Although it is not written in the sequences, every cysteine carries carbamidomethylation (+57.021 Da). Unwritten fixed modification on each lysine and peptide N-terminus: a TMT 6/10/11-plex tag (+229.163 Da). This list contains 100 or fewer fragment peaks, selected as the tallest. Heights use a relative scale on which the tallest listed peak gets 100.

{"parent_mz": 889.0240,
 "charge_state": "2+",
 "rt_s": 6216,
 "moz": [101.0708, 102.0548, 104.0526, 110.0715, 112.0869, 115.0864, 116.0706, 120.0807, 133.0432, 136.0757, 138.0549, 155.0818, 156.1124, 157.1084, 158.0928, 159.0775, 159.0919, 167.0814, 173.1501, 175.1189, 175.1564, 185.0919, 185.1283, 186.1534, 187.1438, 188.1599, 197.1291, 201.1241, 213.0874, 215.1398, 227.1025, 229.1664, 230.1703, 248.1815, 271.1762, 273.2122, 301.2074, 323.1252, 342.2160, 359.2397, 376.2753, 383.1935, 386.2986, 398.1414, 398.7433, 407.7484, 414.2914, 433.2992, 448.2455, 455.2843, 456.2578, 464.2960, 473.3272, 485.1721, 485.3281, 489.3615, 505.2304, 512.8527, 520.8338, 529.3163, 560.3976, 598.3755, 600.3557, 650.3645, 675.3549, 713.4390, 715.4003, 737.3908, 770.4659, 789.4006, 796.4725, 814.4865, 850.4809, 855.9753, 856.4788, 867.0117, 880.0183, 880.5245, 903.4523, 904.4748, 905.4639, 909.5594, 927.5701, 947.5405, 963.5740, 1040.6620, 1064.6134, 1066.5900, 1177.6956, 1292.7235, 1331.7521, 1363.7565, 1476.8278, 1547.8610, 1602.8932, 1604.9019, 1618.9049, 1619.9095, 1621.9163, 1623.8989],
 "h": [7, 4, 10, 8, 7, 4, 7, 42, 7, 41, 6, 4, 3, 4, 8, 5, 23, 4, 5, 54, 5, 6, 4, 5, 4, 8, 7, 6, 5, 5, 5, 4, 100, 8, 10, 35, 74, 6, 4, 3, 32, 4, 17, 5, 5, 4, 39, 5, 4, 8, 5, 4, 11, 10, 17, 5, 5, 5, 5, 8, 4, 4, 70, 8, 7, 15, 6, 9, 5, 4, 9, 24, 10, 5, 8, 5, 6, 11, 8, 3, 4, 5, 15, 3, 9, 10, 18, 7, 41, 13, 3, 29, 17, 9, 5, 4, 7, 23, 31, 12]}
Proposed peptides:
1. AIADITLLSGFSALR: firm, 99%
PTMs: only the fixed ones
Calculated mass: 1776.0348 Da
Explained intensity: 59%
Measured neutral mass: 1776.033 Da
Peptide ends: one end was not made by the enzyme
Fragment annotation: 175.1189 [y1], 359.2397 [y3], 650.3645 [y6], 737.3908 [y7], 850.4809 [y8], 1064.6134 [y10], 1177.6956 [y11], 1292.7235 [y12], 1363.7565 [y13], 301.2074 [b1], 414.2914 [b2], 485.3281 [b3], 600.3557 [b4], 713.4390 [b5], 814.4865 [b6], 927.5701 [b7], 1040.6620 [b8], 157.1084 [y1-H2O], 158.0928 [y1-NH3], 271.1762 [y2-NH3], 342.2160 [y3-NH3], 796.4725 [b6-H2O], 909.5594 [b7-H2O], 273.2122 [a1], 386.2986 [a2], 880.0183 [p-H2O²⁺], 159.0775 [internal SA], 185.1283 [internal IA], 187.1438 [internal IT-CO], 197.1291 [internal IT-H2O], 201.1241 [internal LS], 215.1398 [internal IT], 112.0869 [R-NH3 immonium], 120.0807 [F immonium], 230.1703 [cleaved tag], 880.5245 [p-H2O²⁺ iso1]

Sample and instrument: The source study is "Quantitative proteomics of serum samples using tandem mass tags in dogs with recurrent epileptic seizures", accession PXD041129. Taxonomy: Canis lupus. Experimental condition: material: serum. Protease for the digest: trypsin. Source instrument: Q Exactive.